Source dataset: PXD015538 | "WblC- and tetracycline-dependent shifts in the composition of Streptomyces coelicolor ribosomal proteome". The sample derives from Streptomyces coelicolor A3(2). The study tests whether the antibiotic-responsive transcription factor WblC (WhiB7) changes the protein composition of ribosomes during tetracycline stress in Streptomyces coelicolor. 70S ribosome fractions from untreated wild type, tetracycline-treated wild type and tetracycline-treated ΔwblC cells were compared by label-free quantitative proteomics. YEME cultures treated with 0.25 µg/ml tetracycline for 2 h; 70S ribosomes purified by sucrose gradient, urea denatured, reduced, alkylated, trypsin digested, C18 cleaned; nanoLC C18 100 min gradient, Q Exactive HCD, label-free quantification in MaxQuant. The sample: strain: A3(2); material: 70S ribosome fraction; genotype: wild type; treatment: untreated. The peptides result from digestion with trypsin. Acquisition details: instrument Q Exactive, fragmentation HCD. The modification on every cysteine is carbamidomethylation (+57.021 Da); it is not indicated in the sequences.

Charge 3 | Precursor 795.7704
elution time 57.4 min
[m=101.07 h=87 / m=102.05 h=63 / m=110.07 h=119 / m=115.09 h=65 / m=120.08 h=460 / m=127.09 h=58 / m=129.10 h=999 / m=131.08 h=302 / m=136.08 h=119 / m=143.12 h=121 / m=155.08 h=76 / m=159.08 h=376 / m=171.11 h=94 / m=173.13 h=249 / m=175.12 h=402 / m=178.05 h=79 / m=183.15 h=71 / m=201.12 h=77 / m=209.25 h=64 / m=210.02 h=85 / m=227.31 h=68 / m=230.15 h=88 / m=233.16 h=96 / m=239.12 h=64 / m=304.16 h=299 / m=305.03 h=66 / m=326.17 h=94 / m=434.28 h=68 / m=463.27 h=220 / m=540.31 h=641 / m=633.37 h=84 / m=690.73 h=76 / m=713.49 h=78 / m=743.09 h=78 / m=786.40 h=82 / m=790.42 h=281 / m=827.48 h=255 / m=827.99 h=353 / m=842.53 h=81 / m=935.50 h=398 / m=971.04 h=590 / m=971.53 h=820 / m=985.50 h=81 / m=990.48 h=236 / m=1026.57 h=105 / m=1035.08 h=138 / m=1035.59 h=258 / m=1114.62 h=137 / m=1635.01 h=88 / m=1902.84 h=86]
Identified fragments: 175.12 (y1 +R) | 713.49 (y6) | 842.53 (y7 +E) | 827.48 (y14²⁺) | 935.50 (y16²⁺ +SE) | 971.04 (y17²⁺ +A) | 1035.08 (y18²⁺ +K) | 159.08 (b2 +SA) | 985.50 (b19²⁺) | 1026.57 (y18-NH3²⁺) | 131.08 (a2) | 102.05 (imm(E)) | 827.99 (y14²⁺ iso1) | 1035.59 (y18²⁺ iso1)
Hits:
1. SAGTKASELRELGNEELLAKLR [fairly confident, 90%]
PTMs: none; Formula: C101H177N31O35; Monoisotopic mass: 2384.3023 Da; Precursor error: -5.4 ppm; Bonds covered: 9 of 21; From protein: Large ribosomal subunit protein uL29 (rpmC, Q9L0D2); Residues: 2-23